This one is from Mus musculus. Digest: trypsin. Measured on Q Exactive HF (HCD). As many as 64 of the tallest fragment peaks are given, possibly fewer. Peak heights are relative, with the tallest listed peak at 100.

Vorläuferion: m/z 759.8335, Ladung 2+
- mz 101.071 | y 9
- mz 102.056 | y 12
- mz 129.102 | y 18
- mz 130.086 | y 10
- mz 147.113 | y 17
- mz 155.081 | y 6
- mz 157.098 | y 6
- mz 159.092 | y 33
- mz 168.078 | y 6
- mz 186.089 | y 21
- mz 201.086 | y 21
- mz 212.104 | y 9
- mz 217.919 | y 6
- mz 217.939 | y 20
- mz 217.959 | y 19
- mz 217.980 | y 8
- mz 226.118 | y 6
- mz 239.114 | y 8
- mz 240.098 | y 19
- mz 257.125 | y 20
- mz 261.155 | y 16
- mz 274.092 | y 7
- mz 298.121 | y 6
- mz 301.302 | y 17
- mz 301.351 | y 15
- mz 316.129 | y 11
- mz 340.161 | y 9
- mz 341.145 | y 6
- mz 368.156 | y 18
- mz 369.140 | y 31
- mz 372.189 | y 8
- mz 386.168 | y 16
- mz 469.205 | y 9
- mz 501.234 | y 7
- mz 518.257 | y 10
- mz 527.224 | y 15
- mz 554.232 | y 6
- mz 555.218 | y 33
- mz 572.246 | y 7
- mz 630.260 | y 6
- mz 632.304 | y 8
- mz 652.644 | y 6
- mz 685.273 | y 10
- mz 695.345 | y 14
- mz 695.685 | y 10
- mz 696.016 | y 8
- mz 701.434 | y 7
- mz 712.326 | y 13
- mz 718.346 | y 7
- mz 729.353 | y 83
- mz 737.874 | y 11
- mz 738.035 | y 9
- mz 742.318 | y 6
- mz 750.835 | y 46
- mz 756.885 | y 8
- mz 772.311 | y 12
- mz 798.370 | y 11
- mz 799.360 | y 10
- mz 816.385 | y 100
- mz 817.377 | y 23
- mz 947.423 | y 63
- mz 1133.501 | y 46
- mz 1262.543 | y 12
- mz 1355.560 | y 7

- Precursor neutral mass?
  The value is 1517.652 Da, the product of (m/z − 1.00728) and 2.

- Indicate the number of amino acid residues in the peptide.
  Residues: 13.

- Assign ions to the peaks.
  y1 +K at 147.113, y2 +N at 261.155, y4 +QE at 518.257, y5 +N at 632.304, y6 +P at 729.353, y7 +S at 816.385, y8 +M at 947.423, y9 +W at 1133.501, y10 +E at 1262.543, b2 +QG at 186.089, b3 +A at 257.125, b4 +E at 386.168, b5 +W at 572.246, y1-H2O at 129.102, y1-NH3 at 130.086, y3-H2O at 372.189, y4-NH3 at 501.234, y6-NH3 at 712.326, y7-H2O at 798.370, y7-NH3 at 799.360, b2-H2O at 168.078, b3-H2O at 239.114, b3-NH3 at 240.098, b4-H2O at 368.156, b4-NH3 at 369.140, b5-H2O at 554.232, b5-NH3 at 555.218, b6-H2O at 685.273, b7-H2O at 772.311, a1 at 101.071, parent-H2O 2+ at 750.835, int(AE) at 201.086, int(PN) at 212.104, int(EW-H2O) at 298.121, int(EW) at 316.129, int(PNQ) at 340.161, int(PNQE) at 469.205, immonium E at 102.056, immonium W at 159.092

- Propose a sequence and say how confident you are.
  QGAEWMSPNQENK
P(correct): 0.99
Other contenders: none